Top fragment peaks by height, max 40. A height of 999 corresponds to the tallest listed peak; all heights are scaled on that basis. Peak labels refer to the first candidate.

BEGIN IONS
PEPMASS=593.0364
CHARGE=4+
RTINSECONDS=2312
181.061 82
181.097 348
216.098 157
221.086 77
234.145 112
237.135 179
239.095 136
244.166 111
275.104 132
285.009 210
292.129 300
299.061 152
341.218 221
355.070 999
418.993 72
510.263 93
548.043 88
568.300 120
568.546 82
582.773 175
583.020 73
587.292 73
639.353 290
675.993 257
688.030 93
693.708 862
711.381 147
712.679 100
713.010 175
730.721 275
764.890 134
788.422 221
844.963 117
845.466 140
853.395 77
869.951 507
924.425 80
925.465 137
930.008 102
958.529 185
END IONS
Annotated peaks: b2 = 216.098, y2 = 234.145, y4 = 510.263, y19³⁺ = 675.993, b20³⁺ = 712.679, b20³⁺ isotope = 713.010, y7 = 853.395, y8 = 924.425
Peptide call: SQQPGGQLRNGGQHAIDDFESK (0.90)
Calculated mass: 2368.1156 Da | Bond coverage: 6 of 21 | Protein: WAS/WASL-interacting protein family member 3 (Wipf3, P0C7L0) | Precursor neutral mass: 2368.116 Da

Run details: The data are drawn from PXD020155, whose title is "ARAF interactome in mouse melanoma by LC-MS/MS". The sample was taken from Mus musculus. Conditions of this sample: strain: NRAS-mutated mouse melanoma cells; material: cultured melanoma cells; medium: HAM F-12 with 10% fetal bovine serum; extract: anti-ARAF immunoprecipitation, on-bead tryptic digest. The proteins had been digested by trypsin. Recorded with HCD fragmentation (instrument: Q Exactive HF-X).